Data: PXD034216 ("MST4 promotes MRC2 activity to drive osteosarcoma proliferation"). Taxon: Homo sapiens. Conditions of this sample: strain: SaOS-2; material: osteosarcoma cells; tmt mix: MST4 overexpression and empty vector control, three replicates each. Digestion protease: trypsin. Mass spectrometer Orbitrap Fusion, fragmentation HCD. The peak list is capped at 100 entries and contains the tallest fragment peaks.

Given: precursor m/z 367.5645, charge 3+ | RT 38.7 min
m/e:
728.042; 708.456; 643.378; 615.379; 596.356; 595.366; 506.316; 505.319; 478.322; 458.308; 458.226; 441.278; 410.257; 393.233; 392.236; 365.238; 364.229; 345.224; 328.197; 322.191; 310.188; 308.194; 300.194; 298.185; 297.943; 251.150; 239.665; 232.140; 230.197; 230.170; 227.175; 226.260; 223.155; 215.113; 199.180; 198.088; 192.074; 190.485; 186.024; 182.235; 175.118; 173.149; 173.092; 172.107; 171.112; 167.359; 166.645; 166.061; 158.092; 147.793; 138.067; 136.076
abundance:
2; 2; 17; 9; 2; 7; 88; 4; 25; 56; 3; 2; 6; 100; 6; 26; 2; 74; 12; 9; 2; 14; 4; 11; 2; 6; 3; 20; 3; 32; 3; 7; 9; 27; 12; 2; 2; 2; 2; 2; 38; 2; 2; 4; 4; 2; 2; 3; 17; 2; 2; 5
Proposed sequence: (tmt)-YIHILGR (secure)
Modified residues: a TMT 6/10/11-plex tag on the N-terminus; Molecular formula: C49[13C]4H86N13[15N]O11; Theoretical neutral mass: 1099.6705 Da; Intensity explained: 87%; Cleavages seen: 6 of 6; From protein: Protein-arginine deiminase type-2 (PADI2, Q9Y2J8); Residues: 226-232; Observed mass: 1099.672 Da
Fragment ions:
imm(Y): 136.076
y_1-NH3: 158.092
internal LG: 171.112
y_1: 175.118
internal IL-CO: 199.180
y_2-NH3: 215.113
internal IH-CO: 223.155
internal IL: 227.175
whole tag: 230.170
y_2: 232.140
internal IH: 251.150
y_5++: 298.185
b_3++: 322.191
y_3-NH3: 328.197
y_3: 345.224
a_1: 365.238
b_1: 393.233
y_4-NH3: 441.278
y_4: 458.308
a_2: 478.322
b_2: 506.316
y_5: 595.366
a_3: 615.379
b_3: 643.378
y_6: 708.456